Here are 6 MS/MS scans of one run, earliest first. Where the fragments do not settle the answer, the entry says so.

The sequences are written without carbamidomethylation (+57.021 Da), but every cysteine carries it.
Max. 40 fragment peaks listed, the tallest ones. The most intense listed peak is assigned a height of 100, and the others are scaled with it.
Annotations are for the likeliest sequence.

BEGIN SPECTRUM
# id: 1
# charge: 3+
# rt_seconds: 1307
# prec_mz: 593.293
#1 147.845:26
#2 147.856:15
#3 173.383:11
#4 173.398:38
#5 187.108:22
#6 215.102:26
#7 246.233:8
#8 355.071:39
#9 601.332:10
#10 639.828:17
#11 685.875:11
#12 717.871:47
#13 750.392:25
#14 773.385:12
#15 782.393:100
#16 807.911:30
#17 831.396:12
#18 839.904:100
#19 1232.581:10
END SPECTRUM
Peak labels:
639.828 y11(2+)
717.871 y13(2+)
782.393 y14(2+)
839.904 y15(2+)
215.102 b2
685.875 y13-CH4SO(2+)
750.392 y14-CH4SO(2+)
773.385 y14-H2O(2+)
807.911 y15-CH4SO(2+)
831.396 y15-NH3(2+)
187.108 a2
ID: VDEGVRPETTM(+15.99)ESLAK
Conf.: 85%
Could also be: something unlisted [15%]
Calculated mass: 1776.8564 Da | Order not fixed by the main ion series: G4-V5, R6-K16

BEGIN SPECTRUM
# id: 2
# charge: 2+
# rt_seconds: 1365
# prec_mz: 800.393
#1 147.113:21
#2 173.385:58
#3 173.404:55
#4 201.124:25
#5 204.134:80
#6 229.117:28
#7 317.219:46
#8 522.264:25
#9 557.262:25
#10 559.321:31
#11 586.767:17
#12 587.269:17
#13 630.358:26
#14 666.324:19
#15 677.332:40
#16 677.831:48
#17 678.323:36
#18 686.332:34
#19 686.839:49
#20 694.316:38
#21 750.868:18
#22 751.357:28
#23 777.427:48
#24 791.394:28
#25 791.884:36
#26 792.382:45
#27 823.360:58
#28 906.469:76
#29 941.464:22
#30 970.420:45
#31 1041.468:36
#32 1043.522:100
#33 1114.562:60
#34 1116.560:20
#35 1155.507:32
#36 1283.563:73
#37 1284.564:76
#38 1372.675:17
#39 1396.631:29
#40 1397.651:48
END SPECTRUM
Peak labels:
147.113 y1
204.134 y2
317.219 y3
559.321 y6
630.358 y7
777.427 y8
906.469 y9
1043.522 y10
522.264 y10(2+)
1114.562 y11
686.332 y13(2+)
750.868 y14(2+)
229.117 b2
557.262 b5
694.316 b6
823.360 b7
970.420 b8
1041.468 b9
1155.507 b11
1283.563 b12
1396.631 b13
677.332 y13-H2O(2+)
677.831 y13-NH3(2+)
201.124 a2
666.324 a6
791.394 precursor-H2O(2+)
791.884 precursor-NH3(2+)
686.839 y13(2+) M+1
792.382 precursor-NH3(2+) M+1
1284.564 b12 M+1
ID: VEQ(+0.98)QAHEFAGGQLGK
Conf.: 60%
Could also be: VEQQ(+0.98)AHEFAGGQLGK [40%]

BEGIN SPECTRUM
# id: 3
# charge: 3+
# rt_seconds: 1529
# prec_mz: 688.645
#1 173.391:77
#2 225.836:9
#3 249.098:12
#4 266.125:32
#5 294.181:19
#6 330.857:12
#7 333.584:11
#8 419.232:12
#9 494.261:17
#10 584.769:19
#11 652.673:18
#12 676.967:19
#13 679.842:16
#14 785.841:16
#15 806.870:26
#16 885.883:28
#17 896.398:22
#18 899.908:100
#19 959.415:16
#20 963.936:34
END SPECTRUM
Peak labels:
294.181 y2
494.261 y4
896.398 y8
806.870 y14(2+)
899.908 y15(2+)
963.936 y16(2+)
266.125 b2
584.769 b9(2+)
785.841 b13(2+)
885.883 b15(2+)
959.415 b16(2+)
249.098 b2-NH3
ID: HQWGYRPQN(+0.98)GETDAEFK
Conf.: 80%
Could also be: HQWGYRPQ(+0.98)NGETDAEFK [5%]

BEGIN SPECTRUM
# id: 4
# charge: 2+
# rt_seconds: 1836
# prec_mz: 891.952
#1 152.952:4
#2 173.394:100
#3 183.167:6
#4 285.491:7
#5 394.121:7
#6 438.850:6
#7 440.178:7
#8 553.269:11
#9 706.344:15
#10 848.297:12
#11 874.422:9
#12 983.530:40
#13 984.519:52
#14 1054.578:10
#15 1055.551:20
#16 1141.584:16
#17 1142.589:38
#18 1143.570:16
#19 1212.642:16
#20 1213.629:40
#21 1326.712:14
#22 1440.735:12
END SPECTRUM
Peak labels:
984.519 y8
1055.551 y9
1142.589 y10
1213.629 y11
1326.712 y12
440.178 b5-NH3
553.269 b6-NH3
ID: EAAANLASAPIQQ(+0.98)VENR
Conf.: 35%
Could also be: EAAANLASAPIQ(+0.98)QVENR [35%]; EAAANLASAPIQQVEN(+0.98)R [15%]; something unlisted [15%]

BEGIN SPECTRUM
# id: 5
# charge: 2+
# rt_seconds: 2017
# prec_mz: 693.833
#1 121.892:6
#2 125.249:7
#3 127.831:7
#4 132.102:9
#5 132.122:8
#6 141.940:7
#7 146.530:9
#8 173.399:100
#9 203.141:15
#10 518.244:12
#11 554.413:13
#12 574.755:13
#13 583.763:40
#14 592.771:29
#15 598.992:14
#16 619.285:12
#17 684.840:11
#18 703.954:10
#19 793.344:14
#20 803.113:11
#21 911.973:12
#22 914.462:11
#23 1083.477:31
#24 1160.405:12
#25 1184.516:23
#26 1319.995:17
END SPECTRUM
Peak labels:
132.102 y1
203.141 y2
1083.477 b9
1184.516 b10
592.771 b10(2+)
583.763 b10-H2O(2+)
619.285 b11-H2O(2+)
684.840 precursor-H2O(2+)
ID: MQEEHISLDTAL
Conf.: 50%
Could also be: something unlisted [50%]

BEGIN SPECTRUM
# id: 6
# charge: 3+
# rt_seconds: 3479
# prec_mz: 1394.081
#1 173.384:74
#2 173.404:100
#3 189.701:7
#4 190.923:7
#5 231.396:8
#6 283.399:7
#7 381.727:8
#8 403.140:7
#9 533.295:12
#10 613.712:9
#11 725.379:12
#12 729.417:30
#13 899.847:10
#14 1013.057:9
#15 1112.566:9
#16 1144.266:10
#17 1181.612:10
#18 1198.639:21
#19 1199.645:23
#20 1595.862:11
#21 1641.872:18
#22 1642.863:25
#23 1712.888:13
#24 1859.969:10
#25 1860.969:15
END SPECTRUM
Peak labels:
533.295 y5
729.417 y7
1199.645 y11
1641.872 y16
1712.888 y17
1859.969 y18
1198.639 b11
1181.612 b11-NH3
1642.863 y16 M+1
1860.969 y18 M+1
ID: LTELLKQDQ(+0.98)GAPLSVAEQVVSIFAGTNGLLDELPVADVTK
Conf.: 30%
Could also be: LTELLKQ(+0.98)DQGAPLSVAEQVVSIFAGTNGLLDELPVADVTK [30%]; something unlisted [40%]

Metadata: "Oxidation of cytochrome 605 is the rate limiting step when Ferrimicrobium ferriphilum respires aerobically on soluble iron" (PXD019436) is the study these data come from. The origin of the sample is Ferrimicrobium acidiphilum DSM 19497. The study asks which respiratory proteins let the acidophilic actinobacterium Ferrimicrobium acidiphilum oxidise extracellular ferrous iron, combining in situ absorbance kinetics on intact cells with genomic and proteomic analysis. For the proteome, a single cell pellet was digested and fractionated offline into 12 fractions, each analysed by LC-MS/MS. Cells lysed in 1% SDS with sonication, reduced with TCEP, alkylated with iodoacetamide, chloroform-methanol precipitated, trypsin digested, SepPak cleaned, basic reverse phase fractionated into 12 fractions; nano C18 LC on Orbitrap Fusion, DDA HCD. Recorded for this sample: run type: fraction series; strain: DSM 19497; material: cells; fraction: basic reverse phase fraction 05. Peptides were produced with trypsin as the protease. The fragmentation method was HCD, and the measurements were made on Orbitrap Fusion.